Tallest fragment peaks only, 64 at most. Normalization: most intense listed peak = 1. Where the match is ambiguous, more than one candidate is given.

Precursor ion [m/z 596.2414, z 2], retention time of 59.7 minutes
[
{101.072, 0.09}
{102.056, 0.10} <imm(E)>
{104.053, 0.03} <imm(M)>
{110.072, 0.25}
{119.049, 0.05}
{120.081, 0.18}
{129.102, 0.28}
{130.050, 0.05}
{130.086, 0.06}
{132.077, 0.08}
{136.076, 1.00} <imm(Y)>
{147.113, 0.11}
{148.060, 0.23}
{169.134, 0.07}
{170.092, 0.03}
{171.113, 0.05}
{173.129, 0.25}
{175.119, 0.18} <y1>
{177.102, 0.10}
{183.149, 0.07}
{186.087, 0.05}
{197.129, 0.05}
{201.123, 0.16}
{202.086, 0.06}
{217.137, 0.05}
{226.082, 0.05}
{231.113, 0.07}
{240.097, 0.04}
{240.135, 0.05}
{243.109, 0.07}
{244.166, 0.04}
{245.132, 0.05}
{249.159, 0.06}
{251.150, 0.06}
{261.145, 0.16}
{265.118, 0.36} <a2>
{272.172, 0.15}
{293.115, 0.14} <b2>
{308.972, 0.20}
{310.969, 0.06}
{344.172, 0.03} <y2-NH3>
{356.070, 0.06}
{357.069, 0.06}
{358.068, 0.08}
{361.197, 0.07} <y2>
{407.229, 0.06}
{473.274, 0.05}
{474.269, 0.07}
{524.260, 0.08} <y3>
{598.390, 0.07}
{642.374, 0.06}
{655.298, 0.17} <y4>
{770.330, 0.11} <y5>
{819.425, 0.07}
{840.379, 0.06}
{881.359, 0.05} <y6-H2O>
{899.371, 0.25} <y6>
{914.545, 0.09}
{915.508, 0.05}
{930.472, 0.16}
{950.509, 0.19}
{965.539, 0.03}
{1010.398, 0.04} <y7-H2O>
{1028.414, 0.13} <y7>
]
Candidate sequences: {"YEEDMYWR": "99%"}
Modifications: none
Precursor neutral mass: 1190.468 Da

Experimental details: Species of origin: Homo sapiens. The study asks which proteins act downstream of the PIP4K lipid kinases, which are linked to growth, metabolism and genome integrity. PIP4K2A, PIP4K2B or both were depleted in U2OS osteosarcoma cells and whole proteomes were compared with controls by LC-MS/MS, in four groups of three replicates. Conditions of this sample: strain: U2OS; material: cells. The proteins underwent trypsin digestion. Which instrument? Q Exactive.